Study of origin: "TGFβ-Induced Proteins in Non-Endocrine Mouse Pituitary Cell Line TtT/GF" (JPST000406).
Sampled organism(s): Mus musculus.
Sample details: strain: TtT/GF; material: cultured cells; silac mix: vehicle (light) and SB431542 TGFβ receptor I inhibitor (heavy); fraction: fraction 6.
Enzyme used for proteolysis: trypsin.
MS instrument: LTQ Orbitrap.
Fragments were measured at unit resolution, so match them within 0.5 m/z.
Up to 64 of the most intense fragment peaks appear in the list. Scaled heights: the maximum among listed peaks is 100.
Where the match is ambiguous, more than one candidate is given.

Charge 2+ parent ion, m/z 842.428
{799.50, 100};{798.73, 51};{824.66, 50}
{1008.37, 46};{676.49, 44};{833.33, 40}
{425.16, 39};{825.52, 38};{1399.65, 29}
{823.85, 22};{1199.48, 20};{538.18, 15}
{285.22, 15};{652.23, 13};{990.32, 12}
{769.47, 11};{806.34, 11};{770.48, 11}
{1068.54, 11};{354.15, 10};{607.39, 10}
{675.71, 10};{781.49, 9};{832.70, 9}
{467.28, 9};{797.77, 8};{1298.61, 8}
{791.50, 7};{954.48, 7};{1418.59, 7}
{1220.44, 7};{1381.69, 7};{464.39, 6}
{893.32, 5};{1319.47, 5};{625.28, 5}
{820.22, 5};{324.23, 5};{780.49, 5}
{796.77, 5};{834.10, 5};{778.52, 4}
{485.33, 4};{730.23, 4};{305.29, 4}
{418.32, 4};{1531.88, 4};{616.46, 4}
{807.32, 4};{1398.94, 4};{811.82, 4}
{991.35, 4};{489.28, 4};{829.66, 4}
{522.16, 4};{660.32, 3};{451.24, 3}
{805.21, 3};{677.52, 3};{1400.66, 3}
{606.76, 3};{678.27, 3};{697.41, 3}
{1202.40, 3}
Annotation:
ion	m/z
b2	285.22
y4	464.39
b4-H2O	467.28
b4	485.33
y6	676.49
y6 13C	677.52
b6	730.23
y7	791.50
parent-H2O 2+	833.33
b7	893.32
y8	954.48
b8-H2O	990.32
b8	1008.37
y9	1068.54
y10	1199.48
b10-H2O	1202.40
b10	1220.44
y11	1298.61
b11	1319.47
y12-H2O	1381.69
y12	1399.65
b12	1418.59
b13	1531.88
Rank 1: HFTVMNYDPDVVLK(+6), probability 0.99
Chemical formula: C71[13C]6H116N18O22S
Share of listed intensity explained: 37%
Backbone bonds with an ion: 11 of 13
Observed mass: 1682.841 Da